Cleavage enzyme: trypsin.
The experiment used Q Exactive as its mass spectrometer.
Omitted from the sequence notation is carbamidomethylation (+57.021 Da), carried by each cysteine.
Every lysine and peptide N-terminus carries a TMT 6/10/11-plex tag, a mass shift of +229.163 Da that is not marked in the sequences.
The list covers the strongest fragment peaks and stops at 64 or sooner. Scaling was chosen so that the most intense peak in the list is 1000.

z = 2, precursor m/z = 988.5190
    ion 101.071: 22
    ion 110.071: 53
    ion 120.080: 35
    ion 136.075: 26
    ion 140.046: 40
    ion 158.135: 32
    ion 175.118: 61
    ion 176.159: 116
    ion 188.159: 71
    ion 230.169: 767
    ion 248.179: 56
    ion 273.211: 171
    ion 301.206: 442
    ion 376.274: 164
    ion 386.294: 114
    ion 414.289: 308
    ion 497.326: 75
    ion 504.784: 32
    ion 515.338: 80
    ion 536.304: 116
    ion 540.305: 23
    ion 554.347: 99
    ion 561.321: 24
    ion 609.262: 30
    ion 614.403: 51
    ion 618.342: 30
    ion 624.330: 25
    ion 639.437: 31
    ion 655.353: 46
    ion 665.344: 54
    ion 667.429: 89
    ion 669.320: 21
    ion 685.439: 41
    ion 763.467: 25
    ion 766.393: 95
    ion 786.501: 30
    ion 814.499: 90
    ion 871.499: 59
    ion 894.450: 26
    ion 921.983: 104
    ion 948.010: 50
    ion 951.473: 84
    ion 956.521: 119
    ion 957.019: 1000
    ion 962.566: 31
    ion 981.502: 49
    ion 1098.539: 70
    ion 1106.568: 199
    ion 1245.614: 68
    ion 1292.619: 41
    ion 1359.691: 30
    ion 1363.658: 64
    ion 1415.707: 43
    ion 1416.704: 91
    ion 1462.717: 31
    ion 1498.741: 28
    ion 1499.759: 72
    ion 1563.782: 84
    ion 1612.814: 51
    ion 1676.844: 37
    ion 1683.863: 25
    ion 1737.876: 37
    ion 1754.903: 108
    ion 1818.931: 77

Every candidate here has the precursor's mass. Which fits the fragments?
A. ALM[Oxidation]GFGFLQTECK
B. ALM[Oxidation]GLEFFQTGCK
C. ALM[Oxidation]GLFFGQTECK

C

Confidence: 99%
What each peak is:
- 230.17: tag ion
- 301.21: b1
- 414.29: b2
- 273.21: a1
- 376.27: y1
- 956.52: precursor-CH4SO++
- 536.30: y2
- 386.29: a2
- 554.35: b4-CH4SO
- 766.39: y4
- 814.50: b6-CH4SO
- 667.43: b5-CH4SO
- 951.47: y6
- 497.33: b3-CH4SO
- 1098.54: y7
- 1245.61: y8
- 665.34: y3
- 1415.71: y10
- 120.08: immonium F
- 618.34: b4
- 1498.74: y11-CH4SO
- 894.45: y5
- 561.32: b3
- 101.07: immonium Q